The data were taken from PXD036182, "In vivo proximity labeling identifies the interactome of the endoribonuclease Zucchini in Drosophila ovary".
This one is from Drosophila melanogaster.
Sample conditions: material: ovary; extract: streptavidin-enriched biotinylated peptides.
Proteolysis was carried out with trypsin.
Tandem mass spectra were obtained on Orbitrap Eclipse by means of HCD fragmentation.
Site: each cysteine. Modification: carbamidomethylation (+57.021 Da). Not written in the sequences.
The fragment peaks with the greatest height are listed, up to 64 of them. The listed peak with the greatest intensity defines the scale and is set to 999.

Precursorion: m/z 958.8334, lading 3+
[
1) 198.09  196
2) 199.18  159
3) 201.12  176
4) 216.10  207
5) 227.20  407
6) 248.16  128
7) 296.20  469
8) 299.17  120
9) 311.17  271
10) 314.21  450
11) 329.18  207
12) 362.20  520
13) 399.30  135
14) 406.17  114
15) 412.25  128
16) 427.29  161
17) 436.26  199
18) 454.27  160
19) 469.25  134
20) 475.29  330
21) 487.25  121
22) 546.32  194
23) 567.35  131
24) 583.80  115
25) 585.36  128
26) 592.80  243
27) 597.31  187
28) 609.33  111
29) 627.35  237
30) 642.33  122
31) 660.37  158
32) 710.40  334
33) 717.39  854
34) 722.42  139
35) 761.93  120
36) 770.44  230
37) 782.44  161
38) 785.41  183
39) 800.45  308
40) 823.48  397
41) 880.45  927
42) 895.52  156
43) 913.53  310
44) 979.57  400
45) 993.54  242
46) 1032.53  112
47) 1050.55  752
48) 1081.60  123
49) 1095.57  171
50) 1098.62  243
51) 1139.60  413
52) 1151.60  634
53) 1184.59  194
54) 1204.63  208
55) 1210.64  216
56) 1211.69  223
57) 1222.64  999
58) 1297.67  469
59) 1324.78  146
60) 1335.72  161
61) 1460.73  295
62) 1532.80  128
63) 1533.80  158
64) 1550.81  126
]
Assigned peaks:
* 469.25 = y3+
* 597.31 = y4+
* 710.40 = y5+
* 823.48 = y6+
* 979.57 = y8+
* 1139.60 = y9+
* 1210.64 = y10+
* 1297.67 = y11+
* 1460.73 = y12+
* 1222.64 = y22++
* 1184.59 = b13-H2O+
* 311.17 = internal NTL-H2O
* 329.18 = internal NTL
Proposed sequence: QGSGTANTLGTLTVLYSACGVLLQFFR
Match confidence: 90%
Other possibilities: none
Mods: only the fixed ones | Backbone bonds with an ion: 10 of 26 | Protein's organism: Drosophila melanogaster | Precursor neutral mass: 2873.478 Da | Order not shown by the fragments: Q1-T5, A6-L15, G20-V21, F25-R27
Probably mixed in: LSLLSASQLGQIINTIATGLYGNAINTK, charge 3, m/z 958.87; its peaks: b2+ 201.12, y2+ 248.16, b3+ 314.21, y3+ 362.20, b4+ 427.29, y4+ 475.29, y5+ 546.32, b6+ 585.36, y6+ 660.37, y7+ 717.39, b8+ 800.45, y8+ 880.45, b9+ 913.53, y9+ 993.54, y10+ 1050.55, b11+ 1098.62, y11+ 1151.60, b12+ 1211.69, b13+ 1324.78, y13+ 1335.72, y15+ 1550.81